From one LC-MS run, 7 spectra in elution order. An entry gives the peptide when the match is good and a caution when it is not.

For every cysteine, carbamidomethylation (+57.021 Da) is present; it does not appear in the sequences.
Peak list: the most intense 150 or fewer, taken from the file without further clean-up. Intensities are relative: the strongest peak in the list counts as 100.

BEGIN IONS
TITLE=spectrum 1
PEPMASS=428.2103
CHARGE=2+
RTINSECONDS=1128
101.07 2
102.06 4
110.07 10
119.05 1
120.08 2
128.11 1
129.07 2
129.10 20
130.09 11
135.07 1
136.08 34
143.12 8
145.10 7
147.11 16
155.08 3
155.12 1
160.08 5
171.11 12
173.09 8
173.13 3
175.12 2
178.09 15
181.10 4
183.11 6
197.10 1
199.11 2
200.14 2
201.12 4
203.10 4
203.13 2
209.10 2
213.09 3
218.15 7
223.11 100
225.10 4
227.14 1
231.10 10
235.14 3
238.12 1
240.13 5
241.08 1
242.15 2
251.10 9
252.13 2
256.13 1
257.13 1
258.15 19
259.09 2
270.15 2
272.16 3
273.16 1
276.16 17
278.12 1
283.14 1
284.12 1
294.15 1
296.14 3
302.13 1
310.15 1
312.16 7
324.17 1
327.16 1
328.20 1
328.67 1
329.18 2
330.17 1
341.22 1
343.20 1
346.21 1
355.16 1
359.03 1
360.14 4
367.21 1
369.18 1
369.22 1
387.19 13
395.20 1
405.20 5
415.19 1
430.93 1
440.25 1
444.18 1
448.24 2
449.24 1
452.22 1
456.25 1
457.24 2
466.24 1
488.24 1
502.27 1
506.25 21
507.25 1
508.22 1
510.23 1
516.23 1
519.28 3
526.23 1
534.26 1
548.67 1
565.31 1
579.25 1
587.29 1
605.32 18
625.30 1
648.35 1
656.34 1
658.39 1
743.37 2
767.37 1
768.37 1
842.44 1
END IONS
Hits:
1) SYVTEEK: 0.99
PTMs: none | Intensity explained: 67% | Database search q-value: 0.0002 | Measured neutral mass: 854.406 Da | Residues whose order the peaks leave open: S1-Y2
Peak labels: 102.06 Imm-E, 129.10 y1-H2O, 130.09 y1-NH3, 136.08 Imm-Y, 147.11 y1, 173.13 VT-CO internal, 183.11 VT-H2O internal, 201.12 VT internal, 203.10 TE-CO internal, 213.09 TE-H2O internal, 223.11 a2, 231.10 TE internal, 241.08 EE-H2O internal, 251.10 b2, 258.15 y2-H2O, 259.09 EE internal, 276.16 y2, 312.16 VTE-H2O internal, 330.17 VTE internal, 360.14 TEE internal, 387.19 y3-H2O, 405.20 y3, 488.24 y4-H2O, 506.25 y4, 507.25 y4 isotope, 605.32 y5

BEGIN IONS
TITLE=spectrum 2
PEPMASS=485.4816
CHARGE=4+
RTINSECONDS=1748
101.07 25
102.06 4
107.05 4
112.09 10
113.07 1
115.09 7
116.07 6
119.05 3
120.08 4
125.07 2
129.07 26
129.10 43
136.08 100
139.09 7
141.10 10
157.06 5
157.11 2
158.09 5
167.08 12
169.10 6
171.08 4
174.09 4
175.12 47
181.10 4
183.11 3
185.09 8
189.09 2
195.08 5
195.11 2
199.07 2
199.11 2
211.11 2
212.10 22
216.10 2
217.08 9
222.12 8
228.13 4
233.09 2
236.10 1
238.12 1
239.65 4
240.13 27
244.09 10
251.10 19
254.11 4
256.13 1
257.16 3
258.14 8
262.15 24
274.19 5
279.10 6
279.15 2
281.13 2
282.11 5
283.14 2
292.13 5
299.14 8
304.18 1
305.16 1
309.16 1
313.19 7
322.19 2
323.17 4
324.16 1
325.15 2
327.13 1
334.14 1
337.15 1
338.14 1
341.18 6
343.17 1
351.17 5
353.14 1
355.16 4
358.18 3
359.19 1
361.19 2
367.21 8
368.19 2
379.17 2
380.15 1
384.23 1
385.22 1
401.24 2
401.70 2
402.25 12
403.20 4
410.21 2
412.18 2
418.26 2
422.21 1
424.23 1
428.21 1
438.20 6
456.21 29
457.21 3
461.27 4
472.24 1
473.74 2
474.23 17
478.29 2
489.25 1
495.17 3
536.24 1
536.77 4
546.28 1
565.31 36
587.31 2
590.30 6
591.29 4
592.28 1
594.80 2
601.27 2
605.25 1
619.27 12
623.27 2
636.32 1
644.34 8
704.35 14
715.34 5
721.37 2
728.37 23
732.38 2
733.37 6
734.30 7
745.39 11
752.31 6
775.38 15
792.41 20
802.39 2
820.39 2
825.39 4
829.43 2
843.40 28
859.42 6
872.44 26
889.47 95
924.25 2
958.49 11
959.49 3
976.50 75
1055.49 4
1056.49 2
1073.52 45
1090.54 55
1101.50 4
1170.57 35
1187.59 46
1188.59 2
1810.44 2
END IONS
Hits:
1) EKTDYDPNSPANEFRR: 0.99
PTMs: none | Intensity explained: 64% | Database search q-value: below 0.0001 | Measured neutral mass: 1937.897 Da | Residues whose order the peaks leave open: E1-K2, D4-D6, N12-E13, F14-R15
Peak labels: 102.06 a1, 112.09 Imm-R-NH3, 120.08 Imm-F, 136.08 Imm-Y, 141.10 PA-CO internal, 157.11 y1-H2O, 158.09 y1-NH3, 167.08 SP-H2O internal, 169.10 PA internal, 175.12 y1, 185.09 SP internal, 189.09 TD-CO internal, 199.07 TD-H2O internal, 212.10 PN internal, 216.10 NE-CO internal, 217.08 TD internal, 238.12 SPA-H2O internal, 239.65 y3 2+, 240.13 b2-H2O, 244.09 NE internal, 251.10 DY-CO internal, 256.13 SPA internal, 258.14 b2, 279.10 DY internal, 281.13 PNS-H2O internal, 283.14 PAN internal, 299.14 PNS internal, 304.18 FR internal, 327.13 DPN internal, 341.18 b3-H2O, 359.19 b3, 361.19 y5 2+, 380.15 TDY internal, 412.18 PANE internal, 456.21 b4-H2O, 457.21 b4-H2O isotope, 461.27 y3-NH3, 478.29 y3, 495.17 TDYD internal, 536.77 y9-H2O 2+, 590.30 y4-NH3, 619.27 b5-H2O, 704.35 y5-NH3, 721.37 y5, 734.30 b6-H2O, 752.31 b6, 775.38 y6-NH3, 792.41 y6, 872.44 y7-NH3, 889.47 y7, 958.49 y8-H2O, 959.49 y8-H2O isotope, 976.50 y8, 1073.52 y9-NH3, 1090.54 y9, 1170.57 y10-NH3, 1187.59 y10, 1188.59 y10 isotope

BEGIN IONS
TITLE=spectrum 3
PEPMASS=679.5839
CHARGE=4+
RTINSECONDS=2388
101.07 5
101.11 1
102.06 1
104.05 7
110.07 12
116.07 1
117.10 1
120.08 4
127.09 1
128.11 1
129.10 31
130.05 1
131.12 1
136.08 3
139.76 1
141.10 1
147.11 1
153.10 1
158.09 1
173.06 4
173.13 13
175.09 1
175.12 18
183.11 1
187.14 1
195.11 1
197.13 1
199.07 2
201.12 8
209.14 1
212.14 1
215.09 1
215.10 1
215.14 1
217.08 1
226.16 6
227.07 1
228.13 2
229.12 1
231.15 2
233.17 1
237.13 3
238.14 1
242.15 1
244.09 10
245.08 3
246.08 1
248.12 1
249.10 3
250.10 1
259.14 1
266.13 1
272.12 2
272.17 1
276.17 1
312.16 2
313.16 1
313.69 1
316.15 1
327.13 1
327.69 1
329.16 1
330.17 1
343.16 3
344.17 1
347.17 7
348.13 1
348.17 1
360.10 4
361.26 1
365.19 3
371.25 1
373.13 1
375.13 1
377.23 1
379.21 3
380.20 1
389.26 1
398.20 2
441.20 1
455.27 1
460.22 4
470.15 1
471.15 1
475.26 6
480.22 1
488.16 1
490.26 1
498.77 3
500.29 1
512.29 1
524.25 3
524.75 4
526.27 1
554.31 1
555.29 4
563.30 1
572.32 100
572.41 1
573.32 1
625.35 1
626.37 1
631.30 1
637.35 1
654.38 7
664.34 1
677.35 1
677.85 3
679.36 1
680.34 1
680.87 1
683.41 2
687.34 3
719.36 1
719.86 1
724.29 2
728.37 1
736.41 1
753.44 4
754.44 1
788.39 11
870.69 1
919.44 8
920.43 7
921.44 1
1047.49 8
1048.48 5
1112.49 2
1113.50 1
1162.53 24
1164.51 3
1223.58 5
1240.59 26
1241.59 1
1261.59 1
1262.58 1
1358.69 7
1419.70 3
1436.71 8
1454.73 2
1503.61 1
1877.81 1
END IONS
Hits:
1) KFIQHVQDEDLTVDGAMTDPKGDR: 0.99
PTMs: none | Intensity explained: 78% | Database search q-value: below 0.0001 | Measured neutral mass: 2714.306 Da | Residues whose order the peaks leave open: K1-F2, Q4-H5, Q7-D8, G15-A16, G22-D23
Peak labels: 101.07 Imm-Q, 101.11 a1, 102.06 Imm-E, 104.05 Imm-M, 110.07 Imm-H, 120.08 Imm-F, 158.09 y1-NH3, 173.06 DG internal, 173.13 TV-CO internal, 175.12 y1, 183.11 TV-H2O internal, 187.14 LT-CO internal, 197.13 LT-H2O internal, 199.07 TD-H2O internal, 201.12 TV internal, 209.14 HV-CO internal, 215.10 VD internal, 215.14 LT internal, 217.08 TD internal, 226.16 PK internal, 227.07 DE-H2O internal, 228.13 VQ internal, 229.12 DL internal, 237.13 HV internal, 238.14 HV internal isotope, 242.15 IQ internal, 244.09 QD internal, 245.08 DE internal, 246.08 DE internal isotope, 259.14 b2-NH3, 266.13 QH internal, 272.12 VDG internal, 276.17 b2, 312.16 DLT-H2O internal, 313.16 DLT-H2O internal isotope, 316.15 TVD internal, 327.69 b5 2+, 329.16 y3-H2O, 330.17 DLT internal, 343.16 VQD internal, 344.17 y6 2+, 347.17 y3, 348.17 y3 isotope, 360.10 DED internal, 361.26 a3, 365.19 QHV internal, 371.25 b3-H2O, 373.13 QDE internal, 377.23 b6 2+, 379.21 IQH internal, 389.26 b3, 398.20 DPKG internal, 460.22 y8 2+, 475.26 y4, 480.22 HVQD internal, 488.16 QDED internal, 490.26 b8-NH3 2+, 498.77 b8 2+, 500.29 b4-NH3, 524.25 y10 2+, 554.31 y5-H2O, 555.29 y5-NH3, 563.30 b9 2+, 572.32 y5, 573.32 y5 isotope, 631.30 y12 2+, 637.35 b5-NH3, 654.38 b5, 677.35 b11 2+, 687.34 y6, 719.36 b12-NH3 2+, 736.41 b6-NH3, 753.44 b6, 754.44 b6 isotope, 788.39 y7, 919.44 y8, 1047.49 y10, 1162.53 y11, 1223.58 b10-NH3, 1240.59 b10, 1241.59 b10 isotope, 1261.59 y12, 1262.58 b23-NH3 2+, 1436.71 b12-H2O, 1454.73 b12

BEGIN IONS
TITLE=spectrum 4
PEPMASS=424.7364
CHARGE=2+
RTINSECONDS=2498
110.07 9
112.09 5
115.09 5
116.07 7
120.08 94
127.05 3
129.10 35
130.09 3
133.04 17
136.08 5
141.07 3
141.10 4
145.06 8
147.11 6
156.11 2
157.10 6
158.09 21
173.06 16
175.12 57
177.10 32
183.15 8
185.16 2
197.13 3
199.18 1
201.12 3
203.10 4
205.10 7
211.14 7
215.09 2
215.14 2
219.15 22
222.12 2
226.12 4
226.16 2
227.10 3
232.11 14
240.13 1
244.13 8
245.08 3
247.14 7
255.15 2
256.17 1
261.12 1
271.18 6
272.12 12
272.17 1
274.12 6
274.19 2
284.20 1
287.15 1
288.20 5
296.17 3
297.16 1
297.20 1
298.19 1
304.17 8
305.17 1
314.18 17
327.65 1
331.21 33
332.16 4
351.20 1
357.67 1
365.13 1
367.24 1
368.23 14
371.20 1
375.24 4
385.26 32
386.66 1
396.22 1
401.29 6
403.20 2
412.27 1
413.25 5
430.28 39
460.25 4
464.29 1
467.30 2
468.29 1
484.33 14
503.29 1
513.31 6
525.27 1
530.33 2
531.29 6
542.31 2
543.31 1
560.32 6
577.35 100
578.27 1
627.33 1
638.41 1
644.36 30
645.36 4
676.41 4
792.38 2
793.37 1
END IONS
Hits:
1) DGVFVGVR: 0.99
PTMs: none | Intensity explained: 60% | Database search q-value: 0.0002 | Measured neutral mass: 847.458 Da | Residues whose order the peaks leave open: D1-G2
Peak labels: 112.09 Imm-R-NH3, 120.08 Imm-F, 129.10 GV-CO internal, 145.06 a2, 157.10 GV internal, 158.09 y1-NH3, 173.06 b2, 175.12 y1, 219.15 VF-CO internal, 244.13 a3, 247.14 VF internal, 256.17 VGV internal, 272.12 b3, 274.19 y2, 304.17 GVF internal, 305.17 GVF internal isotope, 314.18 y3-NH3, 331.21 y3, 412.27 y4-H2O, 413.25 y4-NH3, 430.28 y4, 560.32 y5-NH3, 577.35 y5, 676.41 y6

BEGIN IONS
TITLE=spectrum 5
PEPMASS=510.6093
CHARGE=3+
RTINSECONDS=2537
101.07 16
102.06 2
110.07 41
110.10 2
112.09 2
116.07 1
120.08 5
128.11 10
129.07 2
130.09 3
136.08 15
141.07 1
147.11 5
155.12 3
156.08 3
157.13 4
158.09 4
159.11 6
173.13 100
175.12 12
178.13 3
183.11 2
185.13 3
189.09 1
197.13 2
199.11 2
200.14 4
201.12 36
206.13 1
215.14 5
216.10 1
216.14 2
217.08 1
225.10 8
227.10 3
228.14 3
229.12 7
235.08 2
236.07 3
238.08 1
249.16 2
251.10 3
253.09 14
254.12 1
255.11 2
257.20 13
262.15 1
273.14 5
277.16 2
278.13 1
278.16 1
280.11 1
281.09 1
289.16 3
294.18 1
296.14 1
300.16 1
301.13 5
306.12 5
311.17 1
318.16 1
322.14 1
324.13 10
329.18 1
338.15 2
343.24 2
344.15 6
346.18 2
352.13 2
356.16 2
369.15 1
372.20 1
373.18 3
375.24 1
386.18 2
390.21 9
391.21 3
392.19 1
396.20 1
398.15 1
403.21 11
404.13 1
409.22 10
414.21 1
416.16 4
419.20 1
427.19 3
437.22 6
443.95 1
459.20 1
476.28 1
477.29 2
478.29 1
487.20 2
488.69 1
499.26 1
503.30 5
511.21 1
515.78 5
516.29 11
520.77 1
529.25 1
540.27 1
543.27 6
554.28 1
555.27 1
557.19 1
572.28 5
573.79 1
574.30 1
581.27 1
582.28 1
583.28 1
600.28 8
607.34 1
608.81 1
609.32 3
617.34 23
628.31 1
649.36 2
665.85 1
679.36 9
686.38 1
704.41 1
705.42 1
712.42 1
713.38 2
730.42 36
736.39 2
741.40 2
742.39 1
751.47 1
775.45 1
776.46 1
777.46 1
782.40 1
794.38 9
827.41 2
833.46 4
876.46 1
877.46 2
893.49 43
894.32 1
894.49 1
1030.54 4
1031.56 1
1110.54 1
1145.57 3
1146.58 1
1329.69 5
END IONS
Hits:
1) TVLADHYINITNR: 0.99
PTMs: none | Intensity explained: 63% | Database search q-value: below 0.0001 | Measured neutral mass: 1528.806 Da | Residues whose order the peaks leave open: T1-V2
Peak labels: 110.07 Imm-H, 112.09 Imm-R-NH3, 136.08 Imm-Y, 157.13 LA-CO internal, 158.09 y1-NH3, 173.13 a2, 175.12 y1, 183.11 b2-H2O, 185.13 LA internal, 197.13 IT-H2O internal, 200.14 IN-CO internal, 201.12 b2, 215.14 IT internal, 216.10 TN internal, 216.14 IT internal isotope, 225.10 DH-CO internal, 228.14 IN internal, 249.16 YI-CO internal, 253.09 DH internal, 273.14 HY-CO internal, 277.16 YI internal, 278.16 YI internal isotope, 289.16 y2, 300.16 LAD internal, 301.13 HY internal, 324.13 ADH internal, 329.18 NIT internal, 372.20 y3-H2O, 373.18 y3-NH3, 390.21 y3, 414.21 HYI internal, 416.16 DHY internal, 487.20 ADHY internal, 503.30 y4, 515.78 y8 2+, 608.81 y10 2+, 617.34 y5, 712.42 y6-H2O, 730.42 y6, 876.46 y7-NH3, 893.49 y7, 894.49 y7 isotope, 1030.54 y8, 1145.57 y9, 1146.58 y9 isotope, 1329.69 y11
Probably mixed in: AEHVSGLEFTDPVK (3+), giving 147.11 y1, 338.15 b3, 343.24 y3, 437.22 b4, 581.27 b6

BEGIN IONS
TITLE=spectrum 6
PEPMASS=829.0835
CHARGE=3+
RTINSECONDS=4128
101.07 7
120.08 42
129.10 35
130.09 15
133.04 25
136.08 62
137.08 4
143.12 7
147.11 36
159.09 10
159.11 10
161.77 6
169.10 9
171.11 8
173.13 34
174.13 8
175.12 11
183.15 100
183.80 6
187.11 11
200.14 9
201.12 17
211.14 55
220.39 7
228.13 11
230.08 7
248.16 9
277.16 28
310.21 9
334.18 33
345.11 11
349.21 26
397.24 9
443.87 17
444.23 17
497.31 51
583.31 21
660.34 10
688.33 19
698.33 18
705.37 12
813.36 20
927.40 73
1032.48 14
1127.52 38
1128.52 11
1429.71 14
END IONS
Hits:
1) LYGISGNICAPIVSINDDSFTTK: 0.99
PTMs: only the fixed ones | Intensity explained: 83% | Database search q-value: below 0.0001 | Measured neutral mass: 2484.229 Da | Residues whose order the peaks leave open: L1-Y2, I4-N7, I8-V13, S14-I15, S19-F20
Peak labels: 120.08 Imm-F, 129.10 y1-H2O, 130.09 y1-NH3, 133.04 Imm-C(cam), 136.08 Imm-Y, 137.08 Imm-Y isotope, 143.12 GI-CO internal, 147.11 y1, 159.11 VS-CO internal, 169.10 AP internal, 171.11 GI internal, 173.13 IS-CO internal, 174.13 IS-CO internal isotope, 183.15 PI-CO internal, 187.11 VS internal, 201.12 IS internal, 211.14 PI internal, 228.13 NI internal, 230.08 ND internal, 248.16 y2, 277.16 b2, 310.21 PIV internal, 334.18 b3, 349.21 y3, 397.24 PIVS internal, 583.31 y5, 688.33 b7-NH3, 698.33 y6, 705.37 b7, 813.36 y7, 927.40 y8, 1032.48 b10-NH3, 1127.52 y10, 1128.52 y10 isotope

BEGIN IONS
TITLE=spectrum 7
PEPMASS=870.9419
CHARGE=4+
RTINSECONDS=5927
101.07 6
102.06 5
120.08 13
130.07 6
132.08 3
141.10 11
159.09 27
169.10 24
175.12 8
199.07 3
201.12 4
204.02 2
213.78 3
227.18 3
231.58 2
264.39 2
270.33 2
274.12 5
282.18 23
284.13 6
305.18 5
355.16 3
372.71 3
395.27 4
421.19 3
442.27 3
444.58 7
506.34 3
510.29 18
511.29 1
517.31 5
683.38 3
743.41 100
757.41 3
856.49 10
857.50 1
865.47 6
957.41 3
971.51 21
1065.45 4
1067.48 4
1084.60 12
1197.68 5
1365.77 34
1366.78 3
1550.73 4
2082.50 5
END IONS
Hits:
1) VSLAMM(+15.99)ADTELSSETSWFIPALLDIPEQTIR: 0.50
2) VSLAM(+15.99)MADTELSSETSWFIPALLDIPEQTIR: 0.40
Same sequence; the site is what is uncertain.
Measured neutral mass: 3479.738 Da
Peak labels, assuming the first: 101.07 Imm-Q, 102.06 Imm-E, 120.08 Imm-F, 159.09 Imm-W, 169.10 b2-H2O, 175.12 y1, 201.12 SL internal, 227.18 LL internal, 274.12 SW internal, 282.18 b3-H2O, 355.16 PEQ internal, 395.27 IPAL internal, 421.19 SWF internal, 510.29 PALLD internal, 511.29 PALLD internal isotope, 517.31 y4, 683.38 y12 2+, 743.41 y6, 856.49 y7, 857.50 y7 isotope, 971.51 y8, 1065.45 b10, 1084.60 y9, 1197.68 y10, 1365.77 y12, 1366.78 y12 isotope

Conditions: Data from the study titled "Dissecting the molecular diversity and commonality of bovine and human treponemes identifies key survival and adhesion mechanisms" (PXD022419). Sample details: material: cell pellet. Enzyme: trypsin. MS instrument: Q Exactive.